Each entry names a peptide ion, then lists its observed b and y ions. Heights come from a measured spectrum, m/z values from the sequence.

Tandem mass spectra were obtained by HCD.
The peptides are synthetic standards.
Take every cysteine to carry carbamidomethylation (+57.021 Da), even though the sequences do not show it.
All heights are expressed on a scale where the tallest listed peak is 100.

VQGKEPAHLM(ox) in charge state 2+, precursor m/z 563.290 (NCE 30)
166.053   20.51 "y1"
228.134   58.98 "b2"
279.137   25.63 "y2"
285.156   10.25 "b3"
416.196   10.25 "y3"
424.225   17.94 "b8^2"
449.726   17.94 "y8^2"
480.767   20.51 "b9^2"
513.755   43.58 "y9^2"
542.293   15.38 "b5"
584.286   43.58 "y5"
713.329   25.63 "y6"
841.424   5.13 "y7"
847.442   17.94 "b8"
898.445   100.00 "y8"
960.526   5.13 "b9"

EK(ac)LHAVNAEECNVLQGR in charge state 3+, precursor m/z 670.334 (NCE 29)
175.119   6.00 "y1"
232.140   32.01 "y2"
300.155   5.00 "b2"
360.199   38.99 "y3"
413.239   2.00 "b3"
417.727   15.00 "b7^2"
423.716   8.00 "y7^2"
453.246   15.00 "b8^2"
473.283   100.00 "y4"
517.767   16.00 "b9^2"
550.298   7.00 "b4"
572.352   26.00 "y5"
582.288   11.00 "b10^2"
621.336   14.00 "b5"
662.304   5.00 "b11^2"
686.394   42.99 "y6"
719.325   6.00 "b12^2"
720.404   21.00 "b6"
768.859   23.00 "b13^2"
834.447   17.00 "b7"
846.425   43.99 "y7"
905.484   27.00 "b8"
975.468   34.01 "y8"
1034.526   26.00 "b9"
1104.510   7.00 "y9"
1163.569   20.00 "b10"
1323.600   2.00 "b11"

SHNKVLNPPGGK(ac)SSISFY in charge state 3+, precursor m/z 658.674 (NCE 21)
182.081   38.99 "y1"
225.098   2.00 "b2"
329.150   50.98 "y2"
397.219   4.00 "b7^2"
416.182   22.00 "y3"
445.746   2.00 "b8^2"
467.236   2.00 "b4"
529.266   2.00 "y4"
636.346   24.00 "b12^2"
679.389   2.00 "b6"
679.862   17.00 "b13^2"
703.330   1.00 "y6"
723.378   30.00 "b14^2"
779.920   81.98 "b15^2"
793.432   18.01 "b7"
823.436   100.00 "b16^2"
896.971   64.99 "b17^2"

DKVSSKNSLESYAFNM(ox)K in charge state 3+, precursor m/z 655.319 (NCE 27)
147.113   16.00 "y1"
244.129   35.01 "b2"
294.148   8.00 "y2"
343.198   29.00 "b3"
395.184   13.00 "y6^2"
408.191   28.00 "y3"
430.230   17.00 "b4"
480.261   10.00 "b9^2"
517.262   10.00 "b5"
544.783   18.01 "b10^2"
555.260   52.98 "y4"
559.763   6.00 "y9^2"
588.299   13.00 "b11^2"
626.297   87.01 "y5"
669.830   8.00 "b12^2"
705.349   12.00 "b13^2"
759.400   14.00 "b7"
767.864   9.00 "y13^2"
789.360   40.99 "y6"
811.380   22.00 "y14^2"
846.432   23.00 "b8"
860.914   24.00 "y15^2"
876.392   100.00 "y7"
959.516   14.00 "b9"
1005.435   68.02 "y8"
1088.558   13.00 "b10"
1118.519   11.00 "y9"
1175.590   7.00 "b11"
1205.551   13.00 "y10"

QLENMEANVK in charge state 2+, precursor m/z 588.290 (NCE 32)
147.113   47.36 "y1"
242.150   28.96 "b2"
246.181   28.96 "y2"
346.176   2.63 "y6^2"
360.224   34.20 "y3"
371.193   13.16 "b3"
403.197   2.63 "y7^2"
431.261   77.64 "y4"
485.235   2.63 "b4"
560.304   75.00 "y5"
691.344   53.96 "y6"
805.387   65.77 "y7"
816.356   7.89 "b7"
934.430   100.00 "y8"
1047.514   14.48 "y9"

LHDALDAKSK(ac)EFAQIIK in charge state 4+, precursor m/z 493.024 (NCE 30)
147.113   54.00 "y1"
187.144   2.00 "y3^2"
219.111   5.00 "b4^2"
251.150   62.01 "b2"
260.197   37.99 "y2"
286.692   7.00 "y5^2"
333.166   3.00 "b6^2"
360.226   7.00 "y6^2"
366.177   39.99 "b3"
373.281   32.01 "y3"
417.551   6.00 "b11^3"
437.214   100.00 "b4"
501.340   62.01 "y4"
550.298   37.99 "b5"
561.301   42.99 "b10^2"
572.377   87.99 "y5"
617.364   17.00 "y10^2"
625.822   95.02 "b11^2"
652.882   24.00 "y11^2"
665.325   33.01 "b6"
699.357   29.00 "b12^2"
710.396   54.98 "y12^2"
719.445   42.99 "y6"
734.875   13.00 "b13^2"
736.362   27.00 "b7"
798.904   11.00 "b14^2"
848.488   7.00 "y7"
864.457   3.00 "b8"
1105.625   9.00 "y9"

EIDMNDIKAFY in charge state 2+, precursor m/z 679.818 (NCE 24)
182.081   89.99 "y1"
243.134   32.01 "b2"
329.150   38.99 "y2"
358.161   25.00 "b3"
400.187   6.00 "y3"
489.201   4.00 "b4"
501.242   6.00 "y8^2"
515.747   13.00 "b9^2"
528.282   46.00 "y4"
558.755   7.00 "y9^2"
603.244   4.00 "b5"
615.297   2.00 "y10^2"
641.366   20.00 "y5"
718.271   13.00 "b6"
756.393   28.00 "y6"
831.355   12.00 "b7"
870.436   64.01 "y7"
959.450   6.00 "b8"
1001.476   24.00 "y8"
1030.487   38.99 "b9"
1116.503   100.00 "y9"
1177.556   36.01 "b10"

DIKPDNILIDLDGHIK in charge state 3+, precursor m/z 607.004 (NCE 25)
147.113   12.00 "y1"
229.118   8.00 "b2"
260.197   3.00 "y2"
285.150   6.00 "b5^2"
341.698   3.00 "y6^2"
342.172   3.00 "b6^2"
357.213   1.00 "b3"
398.714   14.00 "b7^2"
399.211   10.00 "y7^2"
454.277   11.00 "y4"
455.256   16.00 "b8^2"
455.753   27.00 "y8^2"
511.798   3.00 "b9^2"
512.295   15.00 "y9^2"
568.837   2.00 "y10^2"
569.293   22.00 "b5"
682.388   21.00 "y6"
683.336   35.01 "b6"
731.899   23.00 "y13^2"
780.407   7.00 "b14^2"
795.946   15.00 "y14^2"
796.420   79.00 "b7"
797.415   100.00 "y7"
836.949   4.00 "b15^2"
909.504   33.01 "b8"
910.499   89.99 "y8"
1022.588   1.00 "b9"
1023.583   17.00 "y9"
1137.615   5.00 "b10"

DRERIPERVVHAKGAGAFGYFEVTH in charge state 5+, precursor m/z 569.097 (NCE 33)
129.066   4.00 "y2^2"
156.077   100.00 "y1"
257.124   52.98 "y2"
272.135   1.00 "b2"
279.143   5.00 "b4^2"
316.656   13.00 "y5^2"
335.685   1.00 "b5^2"
351.525   1.00 "b8^3"
356.193   27.00 "y3"
398.187   9.00 "y6^2"
448.733   3.00 "b7^2"
463.257   5.00 "b11^3"
485.235   23.00 "y4"
486.936   3.00 "b12^3"
500.232   1.00 "y8^2"
526.783   2.00 "b8^2"
529.634   5.00 "b13^3"
548.641   4.00 "b14^3"
572.320   7.00 "b15^3"
591.327   11.00 "b16^3"
615.006   36.01 "b17^3"
632.304   27.00 "y5"
664.029   9.00 "b18^3"
683.036   27.00 "b19^3"
694.381   3.00 "b11^2"
729.900   3.00 "b12^2"
737.391   8.00 "b20^3"
786.414   1.00 "b21^3"
795.367   4.00 "y6"
796.386   2.00 "y15^2"
829.428   1.00 "b22^3"
852.389   8.00 "y7"

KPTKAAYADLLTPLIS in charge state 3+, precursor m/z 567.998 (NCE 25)
106.050   4.00 "y1"
219.134   14.00 "y2"
429.271   5.00 "y4"
530.295   2.00 "b10^2"
586.837   6.00 "b11^2"
637.361   38.99 "b12^2"
685.888   12.00 "b13^2"
742.430   100.00 "b14^2"
798.972   5.00 "b15^2"
1172.667   1.00 "b11"
1273.715   1.00 "b12"

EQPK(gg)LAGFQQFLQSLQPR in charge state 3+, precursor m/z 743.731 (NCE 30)
175.119   5.00 "y1"
258.108   37.01 "b2"
272.172   56.98 "y2"
355.695   5.00 "b5^2"
364.706   5.00 "y6^2"
400.230   26.00 "y3"
421.248   2.00 "y7^2"
493.259   6.00 "b8^2"
494.782   2.00 "y8^2"
513.314   15.00 "y4"
557.288   3.00 "b9^2"
558.812   1.00 "y9^2"
597.299   1.00 "b4"
600.346   56.01 "y5"
621.317   5.00 "b10^2"
622.841   2.00 "y10^2"
694.852   3.00 "b11^2"
710.383   6.00 "b5"
728.405   100.00 "y6"
751.394   2.00 "b12^2"
760.404   2.00 "y13^2"
781.420   3.00 "b6"
838.442   2.00 "b7"
841.489   60.01 "y7"
938.015   2.00 "y15^2"
985.510   10.00 "b8"
986.542   75.98 "y16^2"
988.557   42.99 "y8"
1113.569   4.00 "b9"
1116.616   20.00 "y9"
1244.675   7.00 "y10"
1448.765   3.00 "y12"
1519.802   3.00 "y13"
1632.886   1.00 "y14"

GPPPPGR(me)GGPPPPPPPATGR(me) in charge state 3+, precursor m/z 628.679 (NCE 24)
155.081   26.00 "b2"
252.134   7.00 "b3"
349.187   2.00 "b4"
403.730   1.00 "y8^2"
442.741   4.00 "b10^2"
452.256   2.00 "y9^2"
491.267   10.00 "b11^2"
500.782   4.00 "y10^2"
539.793   14.00 "b12^2"
549.309   3.00 "y11^2"
588.320   8.00 "b13^2"
612.346   2.00 "y6"
636.846   2.00 "b14^2"
709.399   6.00 "y7"
768.426   8.00 "y16^2"
787.421   2.00 "b9"
806.452   9.00 "y8"
816.952   50.98 "y17^2"
865.478   100.00 "y18^2"
884.474   2.00 "b10"
903.505   4.00 "y9"

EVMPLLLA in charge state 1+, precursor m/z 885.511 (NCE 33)
203.139   11.00 "y2"
229.118   73.00 "b2"
316.223   22.00 "y3"
360.159   31.01 "b3"
457.212   26.00 "b4"
526.360   100.00 "y5"
570.296   38.99 "b5"
657.400   13.00 "y6"
683.380   37.99 "b6"
796.464   8.00 "b7"